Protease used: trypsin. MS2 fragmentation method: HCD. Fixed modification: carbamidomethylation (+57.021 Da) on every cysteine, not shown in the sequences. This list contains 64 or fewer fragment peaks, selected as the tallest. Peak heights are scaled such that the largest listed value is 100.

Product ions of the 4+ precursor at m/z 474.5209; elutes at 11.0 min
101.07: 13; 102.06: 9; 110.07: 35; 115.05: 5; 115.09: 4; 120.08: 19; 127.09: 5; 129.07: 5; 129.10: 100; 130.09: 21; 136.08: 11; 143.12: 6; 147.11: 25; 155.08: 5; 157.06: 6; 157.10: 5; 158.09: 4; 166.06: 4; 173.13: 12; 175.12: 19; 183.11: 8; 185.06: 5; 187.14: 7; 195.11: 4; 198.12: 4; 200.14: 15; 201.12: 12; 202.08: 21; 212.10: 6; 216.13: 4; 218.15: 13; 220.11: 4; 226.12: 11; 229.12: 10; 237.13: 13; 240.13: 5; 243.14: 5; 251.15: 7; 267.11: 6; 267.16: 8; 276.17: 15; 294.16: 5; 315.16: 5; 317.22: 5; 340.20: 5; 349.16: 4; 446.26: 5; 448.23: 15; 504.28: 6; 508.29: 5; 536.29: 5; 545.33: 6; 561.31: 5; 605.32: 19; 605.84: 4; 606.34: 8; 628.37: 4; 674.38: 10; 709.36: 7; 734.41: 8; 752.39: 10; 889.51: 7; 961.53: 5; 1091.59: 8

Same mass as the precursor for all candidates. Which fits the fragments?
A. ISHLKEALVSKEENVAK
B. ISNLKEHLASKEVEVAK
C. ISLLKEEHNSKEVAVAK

B
Counting the matched b and y ions gives 5 for A, 11 for B and 4 for C.

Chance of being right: 0.99
Interpreted peaks: 102.06 (immonium E), 110.07 (immonium H), 129.10 (y1-H2O+), 130.09 (y1-NH3+), 147.11 (y1+), 173.13 (a2+), 183.11 (b2-H2O+), 200.14 (y2-H2O+), 201.12 (b2+), 218.15 (y2+), 315.16 (b3+), 317.22 (y3+), 446.26 (y4+), 508.29 (int. LKEH), 545.33 (y5+), 605.84 (y11++), 674.38 (y6+), 734.41 (y13++), 889.51 (y8+)